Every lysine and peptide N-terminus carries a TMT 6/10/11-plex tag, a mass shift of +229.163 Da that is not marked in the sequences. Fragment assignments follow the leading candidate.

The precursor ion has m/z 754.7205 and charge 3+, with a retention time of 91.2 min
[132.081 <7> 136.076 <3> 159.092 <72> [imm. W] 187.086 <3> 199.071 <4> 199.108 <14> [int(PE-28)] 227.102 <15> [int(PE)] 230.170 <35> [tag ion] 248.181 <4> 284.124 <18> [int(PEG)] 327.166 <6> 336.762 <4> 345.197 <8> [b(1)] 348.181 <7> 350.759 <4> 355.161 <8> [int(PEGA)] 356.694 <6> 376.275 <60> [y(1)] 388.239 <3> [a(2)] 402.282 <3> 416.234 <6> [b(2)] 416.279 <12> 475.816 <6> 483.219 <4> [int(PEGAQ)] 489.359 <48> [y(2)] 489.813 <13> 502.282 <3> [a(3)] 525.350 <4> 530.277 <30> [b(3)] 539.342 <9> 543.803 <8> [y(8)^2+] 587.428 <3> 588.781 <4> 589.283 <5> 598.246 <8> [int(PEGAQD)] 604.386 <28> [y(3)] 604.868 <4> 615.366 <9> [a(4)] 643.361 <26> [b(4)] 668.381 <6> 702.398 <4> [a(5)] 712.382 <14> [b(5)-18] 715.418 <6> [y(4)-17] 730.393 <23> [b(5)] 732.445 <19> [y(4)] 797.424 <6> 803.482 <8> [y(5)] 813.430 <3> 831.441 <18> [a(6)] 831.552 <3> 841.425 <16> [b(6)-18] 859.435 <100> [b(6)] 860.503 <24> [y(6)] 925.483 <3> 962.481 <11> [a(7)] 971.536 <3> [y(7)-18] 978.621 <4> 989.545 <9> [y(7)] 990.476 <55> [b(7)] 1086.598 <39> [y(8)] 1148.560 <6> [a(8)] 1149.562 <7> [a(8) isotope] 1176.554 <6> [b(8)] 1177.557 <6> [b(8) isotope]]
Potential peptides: {"DANLSEMWPEGAQDIK": "99%"}
Calculated monoisotopic mass: 2261.1404 Da | Mass error: -0.3 ppm | Intensity explained: 85% | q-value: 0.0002 | Observed mass: 2261.140 Da

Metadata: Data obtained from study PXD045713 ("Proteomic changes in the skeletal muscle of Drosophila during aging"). The material is from Drosophila melanogaster. The sample: run type: fraction series; strain: w1118; material: thorax (skeletal muscle), male; mixed conditions: age 1 week and 8 weeks; fraction: 9. Digestion was done with trypsin. Instrument: Orbitrap Fusion; fragmentation: HCD.